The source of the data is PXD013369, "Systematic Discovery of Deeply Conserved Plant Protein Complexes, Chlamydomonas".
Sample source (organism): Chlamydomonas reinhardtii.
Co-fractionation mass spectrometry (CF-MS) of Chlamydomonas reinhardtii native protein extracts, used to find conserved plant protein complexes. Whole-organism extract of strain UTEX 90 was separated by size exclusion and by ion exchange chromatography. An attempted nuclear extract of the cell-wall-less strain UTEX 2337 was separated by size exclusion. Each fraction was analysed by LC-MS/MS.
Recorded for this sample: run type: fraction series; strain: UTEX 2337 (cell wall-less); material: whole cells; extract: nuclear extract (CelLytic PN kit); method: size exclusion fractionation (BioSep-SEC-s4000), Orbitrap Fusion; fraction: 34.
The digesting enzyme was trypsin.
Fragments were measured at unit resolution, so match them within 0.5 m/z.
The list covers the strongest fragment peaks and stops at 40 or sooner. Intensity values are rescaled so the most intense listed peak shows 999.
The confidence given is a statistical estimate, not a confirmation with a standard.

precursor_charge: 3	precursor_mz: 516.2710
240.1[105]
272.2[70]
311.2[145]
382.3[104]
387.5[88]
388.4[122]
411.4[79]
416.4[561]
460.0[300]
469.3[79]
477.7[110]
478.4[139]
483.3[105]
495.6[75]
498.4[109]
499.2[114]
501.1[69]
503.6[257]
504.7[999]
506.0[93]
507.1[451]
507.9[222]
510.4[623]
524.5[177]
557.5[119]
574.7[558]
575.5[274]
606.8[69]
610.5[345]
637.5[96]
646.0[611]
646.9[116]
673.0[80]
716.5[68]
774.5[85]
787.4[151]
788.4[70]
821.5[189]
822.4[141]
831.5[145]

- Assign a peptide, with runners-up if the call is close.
  QQAATGSESLADLKK
Certainty: 0.99

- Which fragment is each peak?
  b(4)-NH3 382.3, b(8)^2 387.5, y(4) 503.6, y(10)^2 524.5, b(6) 557.5, y(5) 574.7, y(5)+i 575.5, y(12)^2 610.5, y(13)^2 646.0, y(7) 774.5

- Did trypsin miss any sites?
  Count: 1. Location: after K14.

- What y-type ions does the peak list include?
  y4, y5, y7, y10, y12 and y13.

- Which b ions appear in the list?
  b6 and b8.

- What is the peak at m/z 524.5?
  What appears at m/z 524.5 is y(10)^2, namely the last 10 residues (GSESLADLKK), charge 2+.